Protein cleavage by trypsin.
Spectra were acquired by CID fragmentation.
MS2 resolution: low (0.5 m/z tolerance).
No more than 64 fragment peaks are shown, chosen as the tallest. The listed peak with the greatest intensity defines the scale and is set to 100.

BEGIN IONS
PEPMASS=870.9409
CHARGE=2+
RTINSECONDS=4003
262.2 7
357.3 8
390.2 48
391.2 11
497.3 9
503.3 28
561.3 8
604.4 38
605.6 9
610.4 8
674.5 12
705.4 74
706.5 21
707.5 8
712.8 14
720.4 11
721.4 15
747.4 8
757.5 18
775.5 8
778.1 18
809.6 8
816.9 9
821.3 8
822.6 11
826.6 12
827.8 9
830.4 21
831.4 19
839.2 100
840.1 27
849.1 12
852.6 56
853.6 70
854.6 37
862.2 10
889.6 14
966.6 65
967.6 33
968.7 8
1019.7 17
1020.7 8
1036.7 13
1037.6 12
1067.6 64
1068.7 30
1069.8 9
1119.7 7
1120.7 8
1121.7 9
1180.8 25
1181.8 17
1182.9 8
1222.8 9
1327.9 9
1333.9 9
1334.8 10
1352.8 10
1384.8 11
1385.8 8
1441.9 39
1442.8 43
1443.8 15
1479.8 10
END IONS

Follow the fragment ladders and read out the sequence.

The precursor ion at m/z 870.9409 carries charge 2+, so its neutral mass is 1739.867 Da.

Here is the y series, read from the C-terminus and starting from water plus a proton (19.018):
y2 262.2: +243.2 = maybe D + K/Q, or E + N, or G + W, or R + S; order not shown
y3 390.2: +128.0 = K/Q
y4 503.3: +113.1 = L/I
y5 604.4: +101.1 = T
y6 705.4: +101.0 = T
y7 852.6: +147.2 = F
y8 966.6: +114.0 = N
y9 1067.6: +101.0 = T
y10 1180.8: +113.2 = L/I
y11 1327.9: +147.1 = a mass that would fit F, or M(+15.99)
y12 1384.8: +56.9 = G
y13 1441.9: +57.1 = G
MH+ minus the last y ion: 299.0 = maybe L/I + W; order not shown

Reading the b ions from the N-terminus, with a proton (1.007) as the start:
b? 357.3: +356.3 = a stretch of undetermined residues
b? 561.3: +204.0 = maybe C + T, or F + G, or G + M(+15.99); order not shown
b? 674.5: +113.2 = L/I
b? 775.5: +101.0 = T
b? 889.6: +114.1 = N
b? 1036.7: +147.1 = F
b? 1479.8: +443.1 = a stretch of undetermined residues
The whole peptide (MH+ - H2O) lies 243.1 above the last b ion, matching maybe D + K/Q, or E + N, or G + W, or R + S; order not shown

Result: (299.0 Da)GG(147.1 Da)LTNFTTL(K/Q)(243.2 Da), incomplete where a mass is shown. Mass does not tell L from I, so L stands for either.

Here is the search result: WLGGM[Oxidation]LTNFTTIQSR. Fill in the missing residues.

299.0: WL, 299.163 by calculation
147.1: M[Oxidation], 147.035 by calculation
243.2: SR, 243.133 by calculation
The whole peptide comes to 1739.866 Da, against 1739.867 measured.

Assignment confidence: confident
Fragment matches:
262.2 → y2
357.3 → b3
390.2 → y3
391.2 → y3 M+1
503.3 → y4
561.3 → b5
604.4 → y5
605.6 → y5 M+1
674.5 → b6
705.4 → y6
706.5 → y6 M+1
721.4 → y13(2+)
747.4 → a7
757.5 → b7-H2O
775.5 → b7
778.1 → y14(2+)
852.6 → y7
862.2 → parent-H2O(2+)
889.6 → b8
966.6 → y8
967.6 → y8 M+1
1036.7 → b9
1067.6 → y9
1068.7 → y9 M+1
1119.7 → b10-H2O
1120.7 → b10-NH3
1180.8 → y10
1181.8 → y10 M+1
1327.9 → y11
1334.8 → b12-NH3
1384.8 → y12
1385.8 → y12 M+1
1441.9 → y13
1442.8 → y13 M+1
1479.8 → b13